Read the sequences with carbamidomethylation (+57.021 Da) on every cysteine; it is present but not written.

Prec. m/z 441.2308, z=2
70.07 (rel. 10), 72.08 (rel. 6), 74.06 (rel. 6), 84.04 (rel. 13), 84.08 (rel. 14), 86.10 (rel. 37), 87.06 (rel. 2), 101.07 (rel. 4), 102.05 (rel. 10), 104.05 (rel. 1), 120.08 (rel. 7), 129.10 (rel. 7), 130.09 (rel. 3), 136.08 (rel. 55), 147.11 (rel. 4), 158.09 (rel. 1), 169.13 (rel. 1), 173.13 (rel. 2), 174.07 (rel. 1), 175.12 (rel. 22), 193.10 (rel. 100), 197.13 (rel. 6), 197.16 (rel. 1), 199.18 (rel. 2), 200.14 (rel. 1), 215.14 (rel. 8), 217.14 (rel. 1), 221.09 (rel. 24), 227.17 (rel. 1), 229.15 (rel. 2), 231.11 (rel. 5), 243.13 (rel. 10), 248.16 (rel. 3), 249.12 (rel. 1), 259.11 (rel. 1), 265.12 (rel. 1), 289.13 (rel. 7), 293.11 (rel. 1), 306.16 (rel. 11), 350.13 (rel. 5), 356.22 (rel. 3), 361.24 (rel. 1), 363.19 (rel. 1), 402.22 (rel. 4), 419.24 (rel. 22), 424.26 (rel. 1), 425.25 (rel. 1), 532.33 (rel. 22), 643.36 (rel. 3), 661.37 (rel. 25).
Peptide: GYEIIMR
Probability correct: 0.99
Mods: none | Mass error: -0.7 ppm | Matched intensity: 80% | Cleavages seen: 5 of 6 | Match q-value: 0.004 | Organism: Helicobacter pylori | Neutral mass: 880.447 Da
Assignments: E-H2O immonium (84.04), L/I immonium (86.10), E immonium (102.05), M immonium (104.05), Y immonium (136.08), y1-NH3 (158.09), y1 (175.12), a2 (193.10), internal II-CO (199.18), internal EI-CO (215.14), b2 (221.09), internal II (227.17), internal EI (243.13), internal YE-CO (265.12), y2-NH3 (289.13), internal YE (293.11), y2 (306.16), b3 (350.13), internal EII (356.22), y3-NH3 (402.22), y3 (419.24), y4 (532.33), y5-H2O (643.36), y5 (661.37)

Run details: The enzyme used for digestion was trypsin.